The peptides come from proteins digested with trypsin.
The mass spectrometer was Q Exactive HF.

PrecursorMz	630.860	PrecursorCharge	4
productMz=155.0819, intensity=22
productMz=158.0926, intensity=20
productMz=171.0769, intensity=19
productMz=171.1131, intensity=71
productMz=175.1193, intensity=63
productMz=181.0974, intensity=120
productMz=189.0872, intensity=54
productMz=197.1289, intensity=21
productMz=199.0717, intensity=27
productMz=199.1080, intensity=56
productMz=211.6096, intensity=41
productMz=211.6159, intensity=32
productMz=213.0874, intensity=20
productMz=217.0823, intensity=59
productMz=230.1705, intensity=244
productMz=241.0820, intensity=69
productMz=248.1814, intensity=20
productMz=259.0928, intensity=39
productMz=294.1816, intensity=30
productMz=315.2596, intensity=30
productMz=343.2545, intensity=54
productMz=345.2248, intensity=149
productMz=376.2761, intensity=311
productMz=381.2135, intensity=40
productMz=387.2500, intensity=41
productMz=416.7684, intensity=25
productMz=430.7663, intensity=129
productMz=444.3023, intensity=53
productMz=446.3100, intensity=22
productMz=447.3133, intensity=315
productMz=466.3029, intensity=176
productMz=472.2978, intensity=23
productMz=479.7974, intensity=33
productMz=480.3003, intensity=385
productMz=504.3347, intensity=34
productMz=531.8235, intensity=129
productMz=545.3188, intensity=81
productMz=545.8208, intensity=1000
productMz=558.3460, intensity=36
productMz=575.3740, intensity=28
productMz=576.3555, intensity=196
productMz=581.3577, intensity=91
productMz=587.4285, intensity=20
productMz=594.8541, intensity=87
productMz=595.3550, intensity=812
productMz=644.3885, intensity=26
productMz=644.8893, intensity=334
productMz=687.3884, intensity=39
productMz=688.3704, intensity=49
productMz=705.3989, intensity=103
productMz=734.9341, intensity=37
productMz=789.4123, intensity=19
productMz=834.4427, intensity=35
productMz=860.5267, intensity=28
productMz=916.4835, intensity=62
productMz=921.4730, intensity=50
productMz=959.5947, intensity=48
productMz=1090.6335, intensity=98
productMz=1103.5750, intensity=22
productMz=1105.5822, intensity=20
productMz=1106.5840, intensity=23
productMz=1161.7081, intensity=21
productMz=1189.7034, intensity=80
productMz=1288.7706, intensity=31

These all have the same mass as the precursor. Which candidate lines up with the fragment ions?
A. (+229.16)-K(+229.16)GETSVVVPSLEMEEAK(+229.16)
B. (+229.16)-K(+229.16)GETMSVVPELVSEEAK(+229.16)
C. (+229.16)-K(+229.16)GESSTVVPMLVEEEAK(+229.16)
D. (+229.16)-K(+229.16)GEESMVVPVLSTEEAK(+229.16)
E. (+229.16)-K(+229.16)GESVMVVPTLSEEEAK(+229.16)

(+229.16)-K(+229.16)GESVMVVPTLSEEEAK(+229.16), choice E. Series b and y, matched ions: 6 for A, 6 for B, 10 for C, 6 for D and 18 for E.

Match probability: 0.99
Peak annotations: 376.2761 y1, 447.3133 y2, 576.3555 y3, 705.3989 y4, 834.4427 y5, 921.4730 y6, 587.4285 b1, 387.2500 b3 2+, 860.5267 b4, 430.7663 b4 2+, 959.5947 b5, 480.3003 b5 2+, 1090.6335 b6, 545.8208 b6 2+, 1189.7034 b7, 595.3550 b7 2+, 1288.7706 b8, 644.8893 b8 2+, 558.3460 y3-H2O, 687.3884 y4-H2O, 688.3704 y4-NH3, 734.9341 b10-H2O 2+, 1161.7081 a7, 171.1131 int. PT-CO, 181.0974 int. PT-H2O, 189.0872 int. ES-CO, 197.1289 int. VP, 199.0717 int. ES-H2O, 199.1080 int. PT, 217.0823 int. ES, 241.0820 int. EE-H2O, 259.0928 int. EE, 230.1705 whole tag